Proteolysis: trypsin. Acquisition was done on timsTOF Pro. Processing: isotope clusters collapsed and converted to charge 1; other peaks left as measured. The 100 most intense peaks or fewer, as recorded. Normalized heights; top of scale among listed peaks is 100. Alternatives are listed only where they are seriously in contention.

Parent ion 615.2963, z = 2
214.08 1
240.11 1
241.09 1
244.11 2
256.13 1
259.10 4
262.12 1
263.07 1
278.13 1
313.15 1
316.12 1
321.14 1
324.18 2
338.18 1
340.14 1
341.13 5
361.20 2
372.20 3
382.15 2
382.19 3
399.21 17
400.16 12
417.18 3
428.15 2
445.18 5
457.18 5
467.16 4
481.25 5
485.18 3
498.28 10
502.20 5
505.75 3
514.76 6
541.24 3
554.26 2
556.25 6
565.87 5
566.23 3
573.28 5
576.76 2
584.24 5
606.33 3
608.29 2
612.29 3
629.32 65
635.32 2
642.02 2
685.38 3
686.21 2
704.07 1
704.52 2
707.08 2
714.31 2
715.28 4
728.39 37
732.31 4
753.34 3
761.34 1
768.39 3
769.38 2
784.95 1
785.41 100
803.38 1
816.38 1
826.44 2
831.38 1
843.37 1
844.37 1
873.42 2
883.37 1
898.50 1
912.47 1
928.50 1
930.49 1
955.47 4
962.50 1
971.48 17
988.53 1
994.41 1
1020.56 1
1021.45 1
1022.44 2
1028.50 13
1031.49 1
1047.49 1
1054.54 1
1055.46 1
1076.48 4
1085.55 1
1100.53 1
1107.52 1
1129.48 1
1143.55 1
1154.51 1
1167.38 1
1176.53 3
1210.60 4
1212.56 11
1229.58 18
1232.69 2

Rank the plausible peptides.
SNGWGVMVSHR - secure, 99%

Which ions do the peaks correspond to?
* 785.41 = y7
* 629.32 = y5
* 728.39 = y6
* 1229.58 = p
* 399.21 = y3
* 971.48 = y8
* 1028.50 = y9
* 498.28 = y4
* 514.76 = y9++
* 445.18 = b4
* 584.24 = b6-NH3
* 481.25 = y4-NH3
* 502.20 = b5
* 732.31 = b7
* 259.10 = b3
* 715.28 = b7-NH3
* 382.19 = y3-NH3
* 505.75 = y9-H2O++
* 485.18 = b5-NH3
* 417.18 = a4
* 612.29 = y5-NH3
* 428.15 = b4-NH3
* 244.11 = int. GW
* 241.09 = b3-H2O
* 831.38 = b8

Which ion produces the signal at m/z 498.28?
At m/z 498.28: y4, corresponding to the last 4 residues (VSHR), charge 1+.